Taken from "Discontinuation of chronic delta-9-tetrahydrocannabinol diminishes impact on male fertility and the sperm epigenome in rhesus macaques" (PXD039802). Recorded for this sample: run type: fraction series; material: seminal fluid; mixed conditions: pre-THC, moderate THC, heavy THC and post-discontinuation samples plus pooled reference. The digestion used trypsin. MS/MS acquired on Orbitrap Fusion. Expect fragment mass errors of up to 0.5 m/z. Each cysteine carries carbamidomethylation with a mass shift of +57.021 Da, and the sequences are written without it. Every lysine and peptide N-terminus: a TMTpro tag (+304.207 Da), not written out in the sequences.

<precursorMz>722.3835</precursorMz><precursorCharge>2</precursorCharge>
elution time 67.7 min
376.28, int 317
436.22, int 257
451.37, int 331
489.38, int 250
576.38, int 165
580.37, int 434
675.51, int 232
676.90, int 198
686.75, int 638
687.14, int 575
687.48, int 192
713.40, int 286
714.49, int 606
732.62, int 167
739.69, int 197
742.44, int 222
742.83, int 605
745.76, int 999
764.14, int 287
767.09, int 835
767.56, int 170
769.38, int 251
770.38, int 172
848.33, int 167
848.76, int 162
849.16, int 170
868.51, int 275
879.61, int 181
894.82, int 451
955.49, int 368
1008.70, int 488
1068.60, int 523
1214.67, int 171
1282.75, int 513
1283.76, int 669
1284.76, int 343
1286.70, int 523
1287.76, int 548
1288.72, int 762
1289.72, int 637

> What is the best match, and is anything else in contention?
ALSVGFETCR - near certain

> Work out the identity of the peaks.
376.28 b1+; 436.22 y3+; 489.38 b2+; 576.38 b3+; 675.51 b4+; 713.40 p-H2O++; 732.62 b5+; 769.38 y6+; 868.51 y7+; 879.61 b6+; 955.49 y8+; 1008.70 b7+; 1068.60 y9+

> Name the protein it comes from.
CD44 antigen (CD44, F6ZDZ8), residues 69 to 78.

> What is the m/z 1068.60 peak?
The ion y9+ accounts for m/z 1068.60: the last 9 residues (LSVGFETCR), charge 1+.

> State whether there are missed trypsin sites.
None were missed.

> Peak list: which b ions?
b1, b2, b3, b4, b5, b6 and b7.